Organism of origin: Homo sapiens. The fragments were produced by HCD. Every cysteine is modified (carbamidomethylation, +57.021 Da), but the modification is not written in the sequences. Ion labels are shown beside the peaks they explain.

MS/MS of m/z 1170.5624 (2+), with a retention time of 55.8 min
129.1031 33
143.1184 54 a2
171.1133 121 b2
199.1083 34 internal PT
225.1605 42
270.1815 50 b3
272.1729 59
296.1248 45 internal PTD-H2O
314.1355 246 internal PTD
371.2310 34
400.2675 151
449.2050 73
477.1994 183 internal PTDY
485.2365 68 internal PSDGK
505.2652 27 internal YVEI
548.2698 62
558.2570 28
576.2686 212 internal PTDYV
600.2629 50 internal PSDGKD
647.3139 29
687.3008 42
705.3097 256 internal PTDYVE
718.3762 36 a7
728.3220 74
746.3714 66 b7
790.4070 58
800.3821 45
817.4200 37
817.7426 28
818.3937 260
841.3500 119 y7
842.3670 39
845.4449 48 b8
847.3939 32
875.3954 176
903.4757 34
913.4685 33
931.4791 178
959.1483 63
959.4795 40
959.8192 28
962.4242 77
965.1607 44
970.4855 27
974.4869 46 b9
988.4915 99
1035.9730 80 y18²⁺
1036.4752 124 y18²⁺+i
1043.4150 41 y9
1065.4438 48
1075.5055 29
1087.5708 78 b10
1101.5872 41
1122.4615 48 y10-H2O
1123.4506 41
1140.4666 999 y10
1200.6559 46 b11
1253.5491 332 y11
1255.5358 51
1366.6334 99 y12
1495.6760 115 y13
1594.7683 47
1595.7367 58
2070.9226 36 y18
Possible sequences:
  GLVPTDYVEILPSDGKDQFSC - 0.90
PTMs: only the fixed ones | Precursor mass error: +4.7 ppm | Matched intensity: 62% | Backbone bonds with an ion: 9 of 20 | From protein: Sorting nexin-9 (SNX9, Q9Y5X1) | Location: 50-70 | Order taken from the database: G1-L2, P4-Y7, S13-D14, G15-C21